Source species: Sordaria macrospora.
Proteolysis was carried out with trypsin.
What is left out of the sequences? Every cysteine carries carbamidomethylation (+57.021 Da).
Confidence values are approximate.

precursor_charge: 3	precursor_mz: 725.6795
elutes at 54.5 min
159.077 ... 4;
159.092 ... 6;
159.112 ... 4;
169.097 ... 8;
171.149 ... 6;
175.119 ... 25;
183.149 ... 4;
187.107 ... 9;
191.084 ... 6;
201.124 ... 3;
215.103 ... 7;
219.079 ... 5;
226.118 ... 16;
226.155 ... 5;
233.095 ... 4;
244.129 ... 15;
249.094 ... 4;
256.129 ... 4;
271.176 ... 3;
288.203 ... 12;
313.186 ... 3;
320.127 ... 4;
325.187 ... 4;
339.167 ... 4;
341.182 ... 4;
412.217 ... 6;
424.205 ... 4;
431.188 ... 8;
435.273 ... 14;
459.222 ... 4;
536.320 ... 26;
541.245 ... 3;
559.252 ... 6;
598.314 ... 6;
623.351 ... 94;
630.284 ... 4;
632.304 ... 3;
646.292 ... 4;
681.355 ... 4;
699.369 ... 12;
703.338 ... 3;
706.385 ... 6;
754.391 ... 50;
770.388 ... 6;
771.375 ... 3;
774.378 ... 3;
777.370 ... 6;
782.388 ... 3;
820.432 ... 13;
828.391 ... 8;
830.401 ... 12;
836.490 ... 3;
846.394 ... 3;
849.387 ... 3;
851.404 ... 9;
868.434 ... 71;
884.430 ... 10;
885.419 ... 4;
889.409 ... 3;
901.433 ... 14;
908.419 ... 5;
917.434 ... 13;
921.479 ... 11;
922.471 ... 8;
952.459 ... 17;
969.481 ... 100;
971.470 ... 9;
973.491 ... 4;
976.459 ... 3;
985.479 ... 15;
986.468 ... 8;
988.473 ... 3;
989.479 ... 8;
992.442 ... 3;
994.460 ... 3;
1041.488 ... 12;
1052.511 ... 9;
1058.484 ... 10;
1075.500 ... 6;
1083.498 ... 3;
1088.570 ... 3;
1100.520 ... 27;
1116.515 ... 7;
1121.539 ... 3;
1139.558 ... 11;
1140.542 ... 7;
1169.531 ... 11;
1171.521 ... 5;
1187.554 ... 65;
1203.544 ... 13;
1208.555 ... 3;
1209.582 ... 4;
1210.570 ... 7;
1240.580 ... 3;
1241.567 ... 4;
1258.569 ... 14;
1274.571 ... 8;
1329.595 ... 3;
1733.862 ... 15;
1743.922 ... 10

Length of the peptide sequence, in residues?
20 amino acid residues.

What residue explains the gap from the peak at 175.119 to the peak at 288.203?
Taking the difference yields 113.084, in agreement with leucine or isoleucine (L/I), residue mass 113.084.

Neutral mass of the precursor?
That works out to 2174.017 Da: (m/z − 1.00728) × 3.

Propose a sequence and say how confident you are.
VDKPASTM[Oxidation]AASMTNMSTFLR 99%

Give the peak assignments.
159.077 int AS, 169.097 int PA, 175.119 y1+, 187.107 a2+, 191.084 int M[Oxidation]A-CO, 215.103 b2+, 219.079 int M[Oxidation]A, 226.155 int KP, 233.095 int MT, 244.129 int DK, 256.129 int PAS, 271.176 y2-NH3+, 288.203 y2+, 320.127 int TM[Oxidation]A, 325.187 b3-H2O+, 341.182 b7-H2O++, 412.217 int DKPA, 435.273 y3+, 459.222 b9++, 536.320 y4+, 598.314 b6+, 623.351 y5+, 681.355 b7-H2O+, 699.369 b7+, 754.391 y6+, 828.391 b8-H2O+, 846.394 b8+, 851.404 y7-NH3+, 868.434 y7+, 917.434 b9+, 952.459 y8-NH3+, 969.481 y8+, 988.473 b10+, 992.442 b19-NH3++, 1058.484 b11-NH3+, 1075.500 b11+, 1083.498 y9-NH3+, 1100.520 y9+, 1169.531 y10-H2O+, 1187.554 y10+, 1240.580 y11-H2O+, 1241.567 y11-NH3+

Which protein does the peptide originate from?
Phosphoketolase (SMACR_06396, A0A8S8ZI62), residues 404 to 423.